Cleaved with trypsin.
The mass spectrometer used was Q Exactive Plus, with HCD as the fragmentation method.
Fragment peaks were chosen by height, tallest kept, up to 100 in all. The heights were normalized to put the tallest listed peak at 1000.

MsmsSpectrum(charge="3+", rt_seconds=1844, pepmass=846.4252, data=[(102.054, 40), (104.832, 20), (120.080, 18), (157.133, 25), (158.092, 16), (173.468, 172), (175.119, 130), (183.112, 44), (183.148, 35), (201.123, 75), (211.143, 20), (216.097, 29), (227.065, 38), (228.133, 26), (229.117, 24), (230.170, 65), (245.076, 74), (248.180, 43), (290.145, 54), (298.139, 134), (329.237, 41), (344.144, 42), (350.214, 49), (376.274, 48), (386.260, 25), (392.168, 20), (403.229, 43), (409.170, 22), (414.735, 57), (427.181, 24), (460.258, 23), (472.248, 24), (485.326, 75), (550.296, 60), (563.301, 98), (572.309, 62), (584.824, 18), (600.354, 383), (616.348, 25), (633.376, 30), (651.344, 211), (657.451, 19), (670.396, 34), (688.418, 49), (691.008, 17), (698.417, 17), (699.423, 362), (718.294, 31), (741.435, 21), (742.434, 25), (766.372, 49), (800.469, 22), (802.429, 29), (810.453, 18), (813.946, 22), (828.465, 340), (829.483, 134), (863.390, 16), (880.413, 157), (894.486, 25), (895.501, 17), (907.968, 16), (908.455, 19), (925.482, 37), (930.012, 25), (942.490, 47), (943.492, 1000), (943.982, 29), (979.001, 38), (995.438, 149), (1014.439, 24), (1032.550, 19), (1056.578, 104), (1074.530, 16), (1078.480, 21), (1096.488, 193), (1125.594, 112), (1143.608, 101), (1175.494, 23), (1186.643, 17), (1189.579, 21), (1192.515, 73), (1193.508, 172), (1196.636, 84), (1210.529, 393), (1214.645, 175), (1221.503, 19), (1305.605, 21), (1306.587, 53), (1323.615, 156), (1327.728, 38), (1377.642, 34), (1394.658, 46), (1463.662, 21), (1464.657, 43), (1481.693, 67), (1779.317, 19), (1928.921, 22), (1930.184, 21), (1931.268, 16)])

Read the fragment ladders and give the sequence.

The precursor, m/z 846.4252 with charge state 3+, has neutral mass 2536.254 Da.

y series, C-terminal end first, starting from the mass of water plus a proton (19.018):
y1 175.119: +156.101 = R
y2 290.145: +115.026 = D
y3 403.229: +113.084 = L/I
y4 550.296: +147.067 = F
y5 651.344: +101.048 = T
y6 766.372: +115.028 = D
y7 880.413: +114.041 = N
y8 995.438: +115.025 = D
y9 1096.488: +101.050 = T
y10 1210.529: +114.041 = N
y11 1323.615: +113.086 = L/I
y12 1394.658: +71.043 = A
y13 1481.693: +87.035 = S
Delta mass, final y ion to intact peptide (MH+): 1055.57 = an unread stretch

For the b series, read from the N-terminus and start from a proton (1.007):
b1 329.237: +328.230 = V with the terminal +229.16
b2 386.260: +57.023 = G
b3 485.326: +99.066 = V
b4 600.354: +115.028 = D
b5 699.423: +99.069 = V
b6 828.465: +129.042 = E
b7 943.492: +115.027 = D
b8 1056.578: +113.086 = L/I
b9 1143.608: +87.030 = S
b10 1214.645: +71.037 = A
b11 1327.728: +113.083 = L/I

The peptide (tmt)-VGVDVEDISAINTDNDTFLDR is the match, with a theoretical mass of 2536.250 Da. The masses do not tell L from I, so that choice is not read from the ladders.

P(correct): 99%
Assigned peaks:
y1+ 175.119
y2+ 290.145
y3+ 403.229
y4+ 550.296
y5+ 651.344
y6+ 766.372
y7+ 880.413
y8+ 995.438
y9+ 1096.488
y10+ 1210.529
y11+ 1323.615
y12+ 1394.658
y13+ 1481.693
b1+ 329.237
b2+ 386.260
b3+ 485.326
b4+ 600.354
b5+ 699.423
b6+ 828.465
b7+ 943.492
b8+ 1056.578
b9+ 1143.608
b10+ 1214.645
b11+ 1327.728
y1-NH3+ 158.092
y7-NH3+ 863.390
y9-H2O+ 1078.480
y10-H2O+ 1192.515
y10-NH3+ 1193.508
y11-H2O+ 1305.605
y11-NH3+ 1306.587
y13-H2O+ 1463.662
y13-NH3+ 1464.657
b6-H2O+ 810.453
b7-H2O+ 925.482
b9-H2O+ 1125.594
b10-H2O+ 1196.636
a6+ 800.469
a10+ 1186.643
internal IS-H2O 183.112
internal IS 201.123
internal NT 216.097
internal ED-H2O 227.065
internal IN 228.133
internal VE 229.117
internal ED 245.076
internal DVE 344.144
immonium E 102.054
immonium F 120.080
cleaved tag 230.170